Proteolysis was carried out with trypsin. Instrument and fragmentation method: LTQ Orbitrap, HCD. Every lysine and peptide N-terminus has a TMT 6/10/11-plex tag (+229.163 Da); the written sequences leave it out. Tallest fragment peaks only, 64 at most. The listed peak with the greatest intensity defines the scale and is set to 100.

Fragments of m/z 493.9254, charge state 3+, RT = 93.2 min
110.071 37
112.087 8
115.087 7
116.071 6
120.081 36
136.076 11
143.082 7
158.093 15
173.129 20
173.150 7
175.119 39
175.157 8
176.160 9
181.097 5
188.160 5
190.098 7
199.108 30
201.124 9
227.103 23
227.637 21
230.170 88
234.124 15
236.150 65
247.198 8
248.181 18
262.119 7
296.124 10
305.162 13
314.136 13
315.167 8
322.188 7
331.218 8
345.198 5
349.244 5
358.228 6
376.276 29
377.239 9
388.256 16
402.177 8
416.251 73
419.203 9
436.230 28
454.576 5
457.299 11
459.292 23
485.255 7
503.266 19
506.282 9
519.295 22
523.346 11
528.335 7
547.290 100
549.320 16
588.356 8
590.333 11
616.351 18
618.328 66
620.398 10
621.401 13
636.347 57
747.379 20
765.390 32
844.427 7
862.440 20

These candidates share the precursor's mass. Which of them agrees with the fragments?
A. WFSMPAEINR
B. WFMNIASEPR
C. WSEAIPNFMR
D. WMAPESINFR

WMAPESINFR, option D. b and y ions that find a matching peak: 2 for A, 2 for B, 2 for C and 11 for D.

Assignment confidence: confident
Peak annotations: 112.087 is R-NH3 immonium, 120.081 is F immonium, 158.093 is y1-NH3, 173.129 is int SI-CO, 175.119 is y1, 199.108 is int PE-CO, 201.124 is int SI, 227.103 is int PE, 230.170 is cleaved tag, 234.124 is int NF-CO, 262.119 is int NF, 296.124 is int PES-H2O, 305.162 is y2-NH3, 314.136 is int PES, 315.167 is int SIN, 322.188 is y2, 388.256 is a1, 416.251 is b1, 419.203 is y3-NH3, 436.230 is y3, 519.295 is a2, 547.290 is b2, 549.320 is y4, 590.333 is a3, 618.328 is b3, 636.347 is y5, 747.379 is y6-H2O, 765.390 is y6, 844.427 is b5, 862.440 is y7